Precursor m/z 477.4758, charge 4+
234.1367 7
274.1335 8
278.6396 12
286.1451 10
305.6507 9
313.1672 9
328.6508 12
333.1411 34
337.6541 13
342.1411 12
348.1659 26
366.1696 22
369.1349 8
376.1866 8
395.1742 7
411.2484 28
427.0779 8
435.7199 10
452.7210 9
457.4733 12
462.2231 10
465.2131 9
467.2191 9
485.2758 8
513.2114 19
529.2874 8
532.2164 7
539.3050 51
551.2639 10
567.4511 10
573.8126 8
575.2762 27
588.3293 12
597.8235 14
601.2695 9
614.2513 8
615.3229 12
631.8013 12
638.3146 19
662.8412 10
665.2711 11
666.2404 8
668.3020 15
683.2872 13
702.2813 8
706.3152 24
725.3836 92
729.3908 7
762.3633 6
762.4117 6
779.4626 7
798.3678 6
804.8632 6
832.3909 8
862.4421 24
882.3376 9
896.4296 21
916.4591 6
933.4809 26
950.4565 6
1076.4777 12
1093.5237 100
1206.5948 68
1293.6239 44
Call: HVEM(ox)TSLC(cam)AHWQVHR
ID confidence: confident, 99%
Next best: none close
PTMs: oxidation on M4 and carbamidomethylation on C8 | Molecular formula: C81H123N27O23S2 | Error: +0.8 ppm | Share of listed intensity explained: 53% | Backbone bonds with an ion: 10 of 14 | Protein: Collagen alpha-1(XIV) chain (COL14A1, Q05707) | Protein positions: 929-943 | Organism: Homo sapiens | Stretches of unproven order: H1-M4, H14-R15
Fragment matches: 411.2484 [y3], 539.3050 [y4], 725.3836 [y5], 862.4421 [y6], 933.4809 [y7], 1093.5237 [y8], 1206.5948 [y9], 1293.6239 [y10], 513.2114 [b4], 614.2513 [b5], 798.3678 [b13^2+], 916.4591 [y7-NH3], 1076.4777 [y8-NH3], 638.3146 [y10-H2O^2+], 762.3633 [y12-H2O^2+], 348.1659 [b3-H2O], 683.2872 [b6-H2O], 342.1411 [b6-H2O^2+], 369.1349 [C(cam)AH internal]

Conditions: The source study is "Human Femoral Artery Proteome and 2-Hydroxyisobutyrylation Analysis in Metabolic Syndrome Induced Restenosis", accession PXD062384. The analysed material came from Homo sapiens. Cleavage enzyme: trypsin. The measurements were made on timsTOF Pro. Where isotope peaks gave a fragment's charge, it was converted to its singly charged m/z.